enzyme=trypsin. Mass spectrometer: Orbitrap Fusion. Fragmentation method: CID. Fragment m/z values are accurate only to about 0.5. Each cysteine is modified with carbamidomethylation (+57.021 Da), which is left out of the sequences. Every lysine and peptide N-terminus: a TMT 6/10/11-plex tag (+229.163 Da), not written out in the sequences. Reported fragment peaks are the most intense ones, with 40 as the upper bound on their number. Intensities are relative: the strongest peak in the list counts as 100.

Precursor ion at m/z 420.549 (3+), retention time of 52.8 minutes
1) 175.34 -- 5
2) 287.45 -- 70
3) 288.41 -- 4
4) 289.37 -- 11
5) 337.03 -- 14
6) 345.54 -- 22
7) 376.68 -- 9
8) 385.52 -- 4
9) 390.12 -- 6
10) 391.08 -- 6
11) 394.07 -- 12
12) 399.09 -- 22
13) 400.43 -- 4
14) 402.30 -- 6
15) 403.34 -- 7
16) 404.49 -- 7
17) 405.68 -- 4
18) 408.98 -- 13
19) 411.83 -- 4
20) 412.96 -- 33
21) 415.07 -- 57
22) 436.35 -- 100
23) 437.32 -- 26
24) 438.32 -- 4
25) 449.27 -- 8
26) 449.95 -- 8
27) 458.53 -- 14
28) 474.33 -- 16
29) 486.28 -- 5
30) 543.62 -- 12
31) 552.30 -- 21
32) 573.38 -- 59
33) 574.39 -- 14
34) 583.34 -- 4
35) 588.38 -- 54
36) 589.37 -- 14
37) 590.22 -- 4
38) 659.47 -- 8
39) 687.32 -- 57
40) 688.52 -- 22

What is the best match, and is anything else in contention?
DENVHFNR
Reliability: 0.99

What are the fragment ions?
[(175.34, "y(1)"), (289.37, "y(2)"), (436.35, "y(3)"), (573.38, "y(4)"), (287.45, "y(4)(2+)"), (337.03, "y(5)(2+)"), (394.07, "y(6)(2+)"), (458.53, "y(7)(2+)"), (474.33, "b(2)"), (588.38, "b(3)"), (687.32, "b(4)"), (412.96, "b(5)(2+)"), (486.28, "b(6)(2+)"), (543.62, "b(7)(2+)"), (449.27, "y(7)-H2O(2+)"), (437.32, "y(3) M+1"), (574.39, "y(4) M+1"), (589.37, "b(3) M+1")]

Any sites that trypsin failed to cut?
None.

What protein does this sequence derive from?
C-X-C chemokine receptor type 4 (Cxcr4, P70658), residues 33 to 40.